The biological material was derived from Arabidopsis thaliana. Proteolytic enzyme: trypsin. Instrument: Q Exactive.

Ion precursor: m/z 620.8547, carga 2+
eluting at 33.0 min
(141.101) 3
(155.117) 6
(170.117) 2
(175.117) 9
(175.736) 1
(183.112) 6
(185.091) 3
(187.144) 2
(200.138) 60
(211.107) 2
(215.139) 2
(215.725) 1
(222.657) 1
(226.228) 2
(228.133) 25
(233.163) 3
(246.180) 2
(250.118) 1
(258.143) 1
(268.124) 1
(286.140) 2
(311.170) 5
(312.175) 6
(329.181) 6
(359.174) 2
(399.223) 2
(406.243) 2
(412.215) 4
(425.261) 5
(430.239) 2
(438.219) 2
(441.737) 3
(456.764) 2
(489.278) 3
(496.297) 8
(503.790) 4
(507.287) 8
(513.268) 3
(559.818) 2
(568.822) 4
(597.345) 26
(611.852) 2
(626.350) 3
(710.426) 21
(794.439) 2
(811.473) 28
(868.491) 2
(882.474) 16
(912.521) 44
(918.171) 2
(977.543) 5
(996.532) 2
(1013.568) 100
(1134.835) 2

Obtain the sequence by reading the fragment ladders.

The precursor, m/z 620.8547 with charge state 2+, has neutral mass 1239.695 Da.

y series, C-terminal residue first, counted from water plus a proton (19.018):
y1 175.117: +156.099 = R
y2 312.175: +137.058 = H
y3 425.261: +113.086 = L/I
y4 496.297: +71.036 = A
y5 597.345: +101.048 = T
y6 710.426: +113.081 = L/I
y7 811.473: +101.047 = T
y8 912.521: +101.048 = T
y9 1013.568: +101.047 = T
Delta (MH+ - last y): 227.13 = a gap that fits A + R, or L/I + N, or Q + V (order open)

Starting from a proton (1.007), the b series reads from the N-terminus:
b2 228.133: +227.126 = a gap that fits A + R, or L/I + N, or Q + V (order open)
b3 329.181: +101.048 = T

So far the sequence reads [227.126]TTTLTALHR, with masses in place of the unread parts. L stands for leucine or isoleucine, which have the same mass.

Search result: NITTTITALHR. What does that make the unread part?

227.126 = NI (calculated 227.127)
The peptide's calculated mass is 1239.694 Da.

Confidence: 99%
Interpreted peaks:
175.117,y1
187.144,int. IT-CO
200.138,a2
211.107,b2-NH3
215.139,int. IT
228.133,b2
311.170,b3-H2O
312.175,y2
329.181,b3
406.243,y7^2
412.215,b4-H2O
425.261,y3
456.764,y8^2
496.297,y4
507.287,y9^2
513.268,b5-H2O
597.345,y5
611.852,precursor-H2O^2
626.350,b6-H2O
710.426,y6
794.439,y7-NH3
811.473,y7
912.521,y8
996.532,y9-NH3
1013.568,y9